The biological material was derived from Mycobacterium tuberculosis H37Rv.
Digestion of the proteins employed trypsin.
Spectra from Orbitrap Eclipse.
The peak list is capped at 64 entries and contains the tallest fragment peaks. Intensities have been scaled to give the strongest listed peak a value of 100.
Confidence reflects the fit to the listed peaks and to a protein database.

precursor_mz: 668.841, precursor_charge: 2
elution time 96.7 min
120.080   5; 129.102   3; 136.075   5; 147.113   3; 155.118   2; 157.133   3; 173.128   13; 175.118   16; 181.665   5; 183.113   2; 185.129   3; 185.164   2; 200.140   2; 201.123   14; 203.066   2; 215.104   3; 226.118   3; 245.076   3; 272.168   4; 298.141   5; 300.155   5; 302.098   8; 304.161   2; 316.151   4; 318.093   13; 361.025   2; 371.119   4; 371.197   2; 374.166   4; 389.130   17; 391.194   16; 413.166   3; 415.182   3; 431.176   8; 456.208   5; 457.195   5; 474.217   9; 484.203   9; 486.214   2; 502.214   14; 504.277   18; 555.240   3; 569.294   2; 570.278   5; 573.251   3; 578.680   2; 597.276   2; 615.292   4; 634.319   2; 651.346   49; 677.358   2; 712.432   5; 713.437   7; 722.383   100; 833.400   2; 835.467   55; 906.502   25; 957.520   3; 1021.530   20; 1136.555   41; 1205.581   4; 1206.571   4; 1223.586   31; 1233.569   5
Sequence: LSDDALAFLSER (near certain)
Molecular formula: C58H93N15O21
Calculated monoisotopic mass: 1335.6670 Da
Intensity explained: 85%
Bonds covered: 11 of 11
From protein: F420H(2)-dependent biliverdin reductase (Rv2074, P9WLL7)
Order not shown by the fragments: none
Labelled peaks: y1 at 175.118, y2 at 304.161, y3 at 391.194, y4 at 504.277, y5 at 651.346, y6 at 722.383, y7 at 835.467, y8 at 906.502, y9 at 1021.530, y10 at 1136.555, y11 at 1223.586, b2 at 201.123, b3 at 316.151, b4 at 431.176, b5 at 502.214, b6 at 615.292, b8 at 833.400, y3-NH3 at 374.166, y5-NH3 at 634.319, y11-H2O at 1205.581, y11-NH3 at 1206.571, b2-H2O at 183.113, b3-H2O at 298.141, b4-H2O at 413.166, b5-H2O at 484.203, a2 at 173.128, a5 at 474.217, internal AL-CO at 157.133, internal AL at 185.129, internal SD at 203.066, internal DAL at 300.155, internal DDA at 302.098, internal SDD at 318.093, internal SDDA at 389.130, internal DDAL at 415.182, imm(F) at 120.080